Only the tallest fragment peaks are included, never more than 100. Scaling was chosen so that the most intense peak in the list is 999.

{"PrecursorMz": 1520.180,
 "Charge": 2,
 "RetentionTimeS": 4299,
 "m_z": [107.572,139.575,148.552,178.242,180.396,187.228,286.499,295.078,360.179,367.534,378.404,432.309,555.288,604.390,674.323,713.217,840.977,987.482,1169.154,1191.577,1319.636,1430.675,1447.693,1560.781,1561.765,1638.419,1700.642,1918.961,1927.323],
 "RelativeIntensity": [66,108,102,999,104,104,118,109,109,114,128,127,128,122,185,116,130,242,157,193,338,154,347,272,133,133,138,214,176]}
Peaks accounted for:
mz,ion
674.32,y6
987.48,y9
1191.58,y11
1319.64,y12
1430.68,y13-NH3
1447.69,y13
1560.78,y14
1918.96,y17
Candidate: DNEVNDMMATMNLIQQGFAEINAAENR (high, 90%)
Chemical formula: C124H199N37O46S3 | Theoretical neutral mass: 3038.3532 Da | Matched intensity: 36% | Cleavages seen: 7 of 26 | Source protein: Lipoprotein (CTI16_02160, A0A0T7AN79) | Position in protein: 42-68 | Taxon: Prevotella intermedia | Measured neutral mass: 3038.345 Da | Stretches of unproven order: D1-T10, M11-L13, G17-F18, A19-I21, N22-R27

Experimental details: The sample is from Prevotella intermedia ATCC 25611 = DSM 20706. The study characterises C-terminal glycosylation and signal cleavage of type IX secretion system cargo proteins in Prevotella intermedia, which carry short or long C-terminal signal domains. Membrane and outer membrane vesicle fractions were partially deglycosylated, separated by SDS-PAGE into gel segments and analysed by LC-MS/MS; culture fluid proteins below 10 kDa were analysed to locate cleavage sites. The sample was digested using trypsin. Which instrument? Orbitrap Fusion Lumos.